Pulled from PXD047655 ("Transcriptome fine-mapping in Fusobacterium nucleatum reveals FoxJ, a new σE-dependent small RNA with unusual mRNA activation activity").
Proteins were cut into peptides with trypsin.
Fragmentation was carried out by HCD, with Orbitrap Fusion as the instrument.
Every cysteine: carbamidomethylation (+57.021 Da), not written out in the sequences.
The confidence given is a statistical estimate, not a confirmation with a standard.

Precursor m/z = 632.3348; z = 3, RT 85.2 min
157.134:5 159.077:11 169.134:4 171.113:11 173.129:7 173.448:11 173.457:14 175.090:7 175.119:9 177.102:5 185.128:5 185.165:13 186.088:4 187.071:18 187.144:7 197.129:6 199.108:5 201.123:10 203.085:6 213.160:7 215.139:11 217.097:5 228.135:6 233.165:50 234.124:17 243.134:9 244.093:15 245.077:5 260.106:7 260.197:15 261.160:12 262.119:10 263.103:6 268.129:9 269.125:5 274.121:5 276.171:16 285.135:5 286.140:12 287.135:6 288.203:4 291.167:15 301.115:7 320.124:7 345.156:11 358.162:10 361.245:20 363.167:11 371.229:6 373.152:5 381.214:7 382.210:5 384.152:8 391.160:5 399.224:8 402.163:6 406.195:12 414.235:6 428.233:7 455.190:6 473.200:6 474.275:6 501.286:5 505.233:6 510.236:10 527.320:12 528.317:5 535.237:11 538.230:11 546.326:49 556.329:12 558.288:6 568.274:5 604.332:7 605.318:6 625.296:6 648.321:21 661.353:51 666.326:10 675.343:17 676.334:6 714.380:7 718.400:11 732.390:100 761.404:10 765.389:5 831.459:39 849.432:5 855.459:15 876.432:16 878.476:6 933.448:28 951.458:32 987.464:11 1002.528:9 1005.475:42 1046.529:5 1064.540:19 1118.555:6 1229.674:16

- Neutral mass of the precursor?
  1893.983 Da, which is the difference m/z − 1.00728 multiplied by 3.

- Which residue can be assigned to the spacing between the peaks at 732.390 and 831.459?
  Subtraction gives 99.069, which matches the residue mass of valine (V) (99.068).

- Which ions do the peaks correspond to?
  159.077 a2, 171.113 internal VA, 173.129 internal SI-28, 185.165 internal IV-28, 186.088 internal GQ, 187.071 b2, 187.144 internal TL-28, 197.129 internal TL-18, 199.108 internal PT, 201.123 internal SI, 213.160 internal IV, 215.139 internal TL, 244.093 b3, 260.197 y2, 268.129 internal PTS-18, 269.125 internal GQT-18, 276.171 internal FK, 286.140 internal PTS, 287.135 internal GQT, 301.115 internal DGQ, 320.124 internal DGF, 361.245 y3, 363.167 a4, 371.229 internal SIVA, 373.152 b4-18, 391.160 b4, 399.224 internal PTSI, 402.163 internal DGQT, 414.235 internal KPTS, 474.275 internal FKPT, 510.236 a5, 528.317 y5-18, 538.230 b5, 546.326 y5, 648.321 b6-18, 661.353 y6, 666.326 b6, 675.343 b13(2+), 714.380 y7-18, 732.390 y7, 831.459 y8, 933.448 b9-18, 951.458 b9, 1046.529 b10-18, 1064.540 b10, 1229.674 y12

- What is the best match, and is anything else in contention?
  ADGFFKPTSIVADGQTLK
Estimated confidence: 99%